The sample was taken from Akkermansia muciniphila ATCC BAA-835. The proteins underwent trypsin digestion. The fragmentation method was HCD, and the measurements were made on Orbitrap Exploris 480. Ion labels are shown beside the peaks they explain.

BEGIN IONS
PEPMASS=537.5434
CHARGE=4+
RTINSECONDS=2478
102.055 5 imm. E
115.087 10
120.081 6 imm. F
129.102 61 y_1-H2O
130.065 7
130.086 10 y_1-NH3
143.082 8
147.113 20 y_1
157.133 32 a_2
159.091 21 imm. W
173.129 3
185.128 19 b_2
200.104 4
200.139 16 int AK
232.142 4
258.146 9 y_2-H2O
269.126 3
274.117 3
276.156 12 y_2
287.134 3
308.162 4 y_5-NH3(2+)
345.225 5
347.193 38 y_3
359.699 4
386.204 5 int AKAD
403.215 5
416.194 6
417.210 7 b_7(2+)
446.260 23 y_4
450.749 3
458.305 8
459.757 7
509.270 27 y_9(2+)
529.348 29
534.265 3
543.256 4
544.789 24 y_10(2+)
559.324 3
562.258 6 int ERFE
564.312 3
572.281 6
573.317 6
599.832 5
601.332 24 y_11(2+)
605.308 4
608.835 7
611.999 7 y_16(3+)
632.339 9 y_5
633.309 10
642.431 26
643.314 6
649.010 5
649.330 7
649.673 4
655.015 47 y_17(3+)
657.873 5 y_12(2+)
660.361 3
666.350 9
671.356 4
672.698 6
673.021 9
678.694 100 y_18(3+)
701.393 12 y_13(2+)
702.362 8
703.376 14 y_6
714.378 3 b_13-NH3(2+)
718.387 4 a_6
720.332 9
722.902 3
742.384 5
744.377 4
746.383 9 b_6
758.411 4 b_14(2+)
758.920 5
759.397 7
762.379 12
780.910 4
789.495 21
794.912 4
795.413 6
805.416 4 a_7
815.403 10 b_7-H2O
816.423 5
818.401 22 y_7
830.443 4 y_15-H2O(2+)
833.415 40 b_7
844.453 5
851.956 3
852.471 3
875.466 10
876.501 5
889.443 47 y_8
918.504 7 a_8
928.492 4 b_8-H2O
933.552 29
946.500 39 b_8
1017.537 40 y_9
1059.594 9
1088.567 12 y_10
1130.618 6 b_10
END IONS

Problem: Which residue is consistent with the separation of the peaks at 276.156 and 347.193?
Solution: Taking the difference yields 71.037, in agreement with alanine (A), residue mass 71.037.

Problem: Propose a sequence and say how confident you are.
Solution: LAERFESLLAKADAWVAEK - 0.99
Probably mixed in: AAGSFLALLGR, charge 2, m/z 538.32; its peaks: b_2 143.082, b_3 200.104, y_2 232.142, b_4 287.134, y_3 345.225, y_4 458.305, y_5 529.348, y_6 642.431, y_7 789.495, y_9 933.552